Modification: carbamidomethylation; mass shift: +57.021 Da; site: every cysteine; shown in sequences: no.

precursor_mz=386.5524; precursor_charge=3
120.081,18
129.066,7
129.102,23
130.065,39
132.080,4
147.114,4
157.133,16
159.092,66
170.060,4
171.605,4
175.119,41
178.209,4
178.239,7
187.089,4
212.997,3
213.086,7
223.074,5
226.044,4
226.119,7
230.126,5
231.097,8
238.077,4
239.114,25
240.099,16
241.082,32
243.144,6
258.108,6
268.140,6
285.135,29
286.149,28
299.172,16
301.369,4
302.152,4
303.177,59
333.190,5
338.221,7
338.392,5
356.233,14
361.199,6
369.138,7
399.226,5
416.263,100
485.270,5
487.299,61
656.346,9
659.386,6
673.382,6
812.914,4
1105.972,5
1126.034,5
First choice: NKLEWAIQR
P(correct): 99%
Mods: none; Molecular formula: C52H84N16O14; Calculated monoisotopic mass: 1156.6353 Da; Error: +0.1 ppm; Matched intensity: 53%; Backbone bonds with an ion: 7 of 8; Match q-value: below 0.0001; From protein: hydroxyacylglutathione hydrolase (LOC113494704, A0A7E5VKU9); Protein's organism: Trichoplusia ni; Neutral mass: 1156.635 Da; Order not shown by the fragments: N1-K2
Labelled peaks:
mz,ion
159.092,imm(W)
175.119,y1
226.119,b2-NH3
243.144,b2
286.149,y2-NH3
303.177,y2
338.221,b3-H2O
356.233,b3
416.263,y3
485.270,b4
487.299,y4
656.346,y5-NH3
673.382,y5

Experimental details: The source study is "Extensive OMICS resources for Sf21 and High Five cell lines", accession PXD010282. Species listed for the study: Spodoptera frugiperda and Trichoplusia ni. Enzymatic digestion was performed using trypsin. Processing: isotope clusters collapsed and converted to charge 1; other peaks left as measured.